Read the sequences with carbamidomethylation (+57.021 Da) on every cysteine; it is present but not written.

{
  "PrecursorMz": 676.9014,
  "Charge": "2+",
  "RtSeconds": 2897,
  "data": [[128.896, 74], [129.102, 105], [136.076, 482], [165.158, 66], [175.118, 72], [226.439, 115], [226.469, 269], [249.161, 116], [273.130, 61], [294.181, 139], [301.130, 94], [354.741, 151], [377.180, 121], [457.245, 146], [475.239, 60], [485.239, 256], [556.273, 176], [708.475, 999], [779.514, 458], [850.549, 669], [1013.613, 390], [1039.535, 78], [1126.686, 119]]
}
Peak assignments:
175.118: y1
708.475: y6
354.741: y6^2
779.514: y7
850.549: y8
1013.613: y9
1126.686: y10
485.239: b4-H2O
556.273: b5-H2O
136.076: immonium Y
Candidates:
1) EPLYAAPPLLLR - confident, 99%
Molecular formula: C65H105N15O16
Error: +1.4 ppm
Share of listed intensity explained: 72%
Bonds covered: 6 of 11

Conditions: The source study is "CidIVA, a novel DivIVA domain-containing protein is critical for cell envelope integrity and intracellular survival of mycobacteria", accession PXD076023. The sample: organism: Mycobacterium smegmatis; material: cell lysate immunoprecipitate; treatment: anti-FLAG pull-down; time: 12 h growth. The sample was digested using trypsin. For these measurements the instrument was orbitrap and fragmentation was done by HCD.